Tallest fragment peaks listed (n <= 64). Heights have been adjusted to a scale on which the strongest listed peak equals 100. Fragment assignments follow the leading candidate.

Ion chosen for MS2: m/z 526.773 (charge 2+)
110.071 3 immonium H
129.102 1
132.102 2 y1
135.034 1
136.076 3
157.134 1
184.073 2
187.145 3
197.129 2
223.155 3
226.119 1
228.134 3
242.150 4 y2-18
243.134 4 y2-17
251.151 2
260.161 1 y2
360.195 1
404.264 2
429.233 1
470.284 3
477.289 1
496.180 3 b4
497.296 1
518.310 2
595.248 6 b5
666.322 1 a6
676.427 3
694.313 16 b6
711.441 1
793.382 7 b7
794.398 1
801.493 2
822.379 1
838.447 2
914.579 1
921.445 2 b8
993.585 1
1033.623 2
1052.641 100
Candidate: NEHDVVVQL [secure]
Explained intensity: 24% | Protein match: E3 ubiquitin-protein ligase RNF13 (RNF13, O43567) | Location: 359-367 | Taxon: Homo sapiens

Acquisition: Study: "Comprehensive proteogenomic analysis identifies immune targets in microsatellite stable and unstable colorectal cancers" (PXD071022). The biological source of the sample is Homo sapiens. Recorded for this sample: material: primary tumor tissue (colon); clinical group: colorectal adenocarcinoma; extract: HLA class I peptides (W6/32 immunoprecipitation). Digestion protocol: none (no protease). Instrument used: Orbitrap Ascend.